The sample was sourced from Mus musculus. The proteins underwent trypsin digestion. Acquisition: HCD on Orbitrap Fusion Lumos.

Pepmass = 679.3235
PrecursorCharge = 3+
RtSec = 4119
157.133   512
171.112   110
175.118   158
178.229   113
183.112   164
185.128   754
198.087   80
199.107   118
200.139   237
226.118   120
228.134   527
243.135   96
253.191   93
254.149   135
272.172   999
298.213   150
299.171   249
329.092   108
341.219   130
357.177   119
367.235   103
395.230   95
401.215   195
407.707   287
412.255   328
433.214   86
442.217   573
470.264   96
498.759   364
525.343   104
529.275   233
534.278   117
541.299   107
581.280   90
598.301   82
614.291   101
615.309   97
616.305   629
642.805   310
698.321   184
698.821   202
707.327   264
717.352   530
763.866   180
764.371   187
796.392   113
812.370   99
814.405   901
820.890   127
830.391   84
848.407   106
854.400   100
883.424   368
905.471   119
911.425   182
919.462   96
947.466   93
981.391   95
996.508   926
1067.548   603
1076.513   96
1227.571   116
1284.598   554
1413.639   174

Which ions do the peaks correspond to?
{"157.133": "a2+", "171.112": "internal PT-CO", "175.118": "y1+", "185.128": "b2+", "199.107": "internal PT", "200.139": "internal LN-CO", "228.134": "internal LN", "243.135": "internal LE", "272.172": "y2+", "298.213": "b3+", "299.171": "internal ALN", "341.219": "internal LNL", "357.177": "internal NLE", "395.230": "b4-NH3+", "401.215": "y3+", "407.707": "y7++", "412.255": "b4+", "442.217": "y8-H3PO4++", "470.264": "internal LNLE", "498.759": "y9-H3PO4++", "525.343": "b5+", "529.275": "y4+", "534.278": "y10-H3PO4++", "614.291": "y11-H3PO4++", "616.305": "y5+", "642.805": "y12-H3PO4++", "707.327": "y13-H3PO4++", "717.352": "y6+", "763.866": "y14-H3PO4++", "764.371": "y14-H3PO4++ M+1", "796.392": "y7-H2O+", "814.405": "y7+", "820.890": "y15-H3PO4++", "854.400": "b8-NH3+", "883.424": "y8-H3PO4+", "996.508": "y9-H3PO4+", "1067.548": "y10-H3PO4+", "1227.571": "y11-H3PO4+", "1284.598": "y12-H3PO4+", "1413.639": "y13-H3PO4+"}

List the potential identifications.
IALNLEGC[+57.0215]ALS[+79.9663]PTSQEPR
Match confidence: 99%
Other contenders: -

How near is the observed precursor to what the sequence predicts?
+2.0 ppm, based on a calculated m/z of 679.3221.

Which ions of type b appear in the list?
b2, b3, b4 and b5.

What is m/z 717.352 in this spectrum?
That peak, m/z 717.352, is y6+: the last 6 residues (TSQEPR), charge 1+.

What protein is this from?
Opioid growth factor receptor (Ogfr, Q99PG2), residues 393 to 410.